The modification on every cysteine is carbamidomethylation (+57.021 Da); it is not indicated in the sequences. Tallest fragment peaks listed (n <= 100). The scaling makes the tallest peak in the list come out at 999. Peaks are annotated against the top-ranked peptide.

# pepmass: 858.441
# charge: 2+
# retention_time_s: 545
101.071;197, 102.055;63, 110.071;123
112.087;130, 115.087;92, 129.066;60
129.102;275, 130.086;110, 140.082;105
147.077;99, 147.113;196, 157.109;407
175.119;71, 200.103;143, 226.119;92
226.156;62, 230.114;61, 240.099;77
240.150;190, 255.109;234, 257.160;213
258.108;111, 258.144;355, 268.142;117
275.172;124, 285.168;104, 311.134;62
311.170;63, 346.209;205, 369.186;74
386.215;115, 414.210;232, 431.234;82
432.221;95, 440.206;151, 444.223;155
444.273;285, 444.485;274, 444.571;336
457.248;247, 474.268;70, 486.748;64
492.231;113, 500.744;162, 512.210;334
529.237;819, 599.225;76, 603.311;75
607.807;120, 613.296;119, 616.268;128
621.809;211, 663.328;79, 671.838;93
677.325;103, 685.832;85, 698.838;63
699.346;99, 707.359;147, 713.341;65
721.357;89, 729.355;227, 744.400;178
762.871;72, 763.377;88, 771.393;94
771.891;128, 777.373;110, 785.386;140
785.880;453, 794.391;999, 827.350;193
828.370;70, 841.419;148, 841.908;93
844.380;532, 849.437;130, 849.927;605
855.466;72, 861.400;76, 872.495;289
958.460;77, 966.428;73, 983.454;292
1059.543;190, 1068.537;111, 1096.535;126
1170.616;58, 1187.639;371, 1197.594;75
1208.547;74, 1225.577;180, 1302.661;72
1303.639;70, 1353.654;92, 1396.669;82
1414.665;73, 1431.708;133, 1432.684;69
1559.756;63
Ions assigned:
mz,ion
147.113,y1 +K
275.172,y2 +Q
346.209,y3 +A
474.268,y4 +Q
603.311,y5 +E
872.495,y7 +RI
1187.639,y10 +SID
1302.661,y11 +D
1431.708,y12 +E
1559.756,y13 +Q
285.168,b2 +RQ
414.210,b3 +E
529.237,b4 +D
616.268,b5 +S
729.355,b6 +I
844.380,b7 +D
500.744,b8^2+ +R
621.809,b10^2+ +IE
685.832,b11^2+ +Q
721.357,b12^2+ +A
785.386,b13^2+ +Q
129.102,y1-H2O
130.086,y1-NH3
257.160,y2-H2O
258.144,y2-NH3
855.466,y7-NH3
1170.616,y10-NH3
707.359,y12-H2O^2+
268.142,b2-NH3
512.210,b4-NH3
827.350,b7-NH3
983.454,b8-NH3
492.231,b8-NH3^2+
1096.535,b9-NH3
1225.577,b10-NH3
613.296,b10-NH3^2+
677.325,b11-NH3^2+
386.215,a3
849.437,p-H2O^2+
849.927,p-NH3^2+
200.103,QA internal
230.114,QE-CO internal
240.099,QE-H2O internal
258.108,QE internal
101.071,immonium Q
102.055,immonium E
112.087,immonium R-NH3
Best hit: RQEDSIDRIEQAQK
Estimated probability: 99%
Modifications: none; Formula: C69H118N24O27; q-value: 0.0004; Neutral mass: 1714.867 Da

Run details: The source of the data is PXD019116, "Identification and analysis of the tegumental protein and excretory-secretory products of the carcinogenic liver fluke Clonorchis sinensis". The study's record names Rattus norvegicus and Clonorchis sinensis. Sample conditions: time: adult stage. Digestion was done with trypsin. Run on LTQ Orbitrap Elite.